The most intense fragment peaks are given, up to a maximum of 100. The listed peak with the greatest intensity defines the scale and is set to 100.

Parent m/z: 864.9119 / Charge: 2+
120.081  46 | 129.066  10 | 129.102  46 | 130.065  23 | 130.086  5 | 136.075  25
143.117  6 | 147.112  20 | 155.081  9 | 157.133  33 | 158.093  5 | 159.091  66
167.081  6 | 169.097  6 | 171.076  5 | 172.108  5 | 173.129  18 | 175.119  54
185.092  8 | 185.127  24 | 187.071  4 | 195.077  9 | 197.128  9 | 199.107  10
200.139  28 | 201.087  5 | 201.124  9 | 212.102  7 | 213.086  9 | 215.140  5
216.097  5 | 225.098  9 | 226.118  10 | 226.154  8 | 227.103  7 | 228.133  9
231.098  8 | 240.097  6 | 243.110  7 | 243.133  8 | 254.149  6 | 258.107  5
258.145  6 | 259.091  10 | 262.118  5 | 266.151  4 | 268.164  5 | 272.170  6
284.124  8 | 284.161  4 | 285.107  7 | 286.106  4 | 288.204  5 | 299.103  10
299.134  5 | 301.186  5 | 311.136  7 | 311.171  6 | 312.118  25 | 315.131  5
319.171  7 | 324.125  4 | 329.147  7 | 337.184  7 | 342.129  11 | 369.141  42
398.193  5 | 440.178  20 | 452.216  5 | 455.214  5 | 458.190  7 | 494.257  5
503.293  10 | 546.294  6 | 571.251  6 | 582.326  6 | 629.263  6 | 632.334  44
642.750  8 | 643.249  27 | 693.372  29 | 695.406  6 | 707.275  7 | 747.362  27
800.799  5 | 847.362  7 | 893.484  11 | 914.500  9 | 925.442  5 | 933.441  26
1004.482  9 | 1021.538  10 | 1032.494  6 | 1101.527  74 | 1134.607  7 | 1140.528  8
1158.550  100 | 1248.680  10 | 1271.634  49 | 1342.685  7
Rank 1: EEAGALGPAWDESQLR (99%)
Mods: none | Matched intensity: 52% | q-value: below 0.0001 | Precursor neutral mass: 1727.809 Da | Residues the ladder does not order: A3-G4, S13-Q14
Assigned peaks:
mz,ion
129.07,int(AG)
155.08,int(GP)
157.13,int(AL-CO)
158.09,y1-NH3
159.09,immonium W
169.10,int(PA)
175.12,y1
185.13,int(AL)
201.09,int(EA)
216.10,int(SQ)
226.12,int(GPA)
231.10,a2
240.10,int(EAG-H2O)
258.11,int(EAG)
259.09,b2
268.16,int(LGP)
288.20,y2
312.12,b3-H2O
329.15,int(EAGA)
369.14,b4-H2O
440.18,b5-H2O
458.19,b5
503.29,y4
632.33,y5
747.36,y6
933.44,y7
1004.48,y8
1101.53,y9
1140.53,y10-H2O
1158.55,y10
1271.63,y11
1342.69,y12

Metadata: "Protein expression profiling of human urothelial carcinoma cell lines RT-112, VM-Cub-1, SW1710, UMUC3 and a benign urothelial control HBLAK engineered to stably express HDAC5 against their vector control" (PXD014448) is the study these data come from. Species: Homo sapiens. Recorded for this sample: strain: UM-UC-3; material: cultured cells; genotype: HDAC5 overexpression (lentiviral); health: urothelial carcinoma; medium: DMEM GlutaMAX with 10% fetal calf serum. Enzyme used for proteolysis: trypsin. Acquisition: HCD on Q Exactive.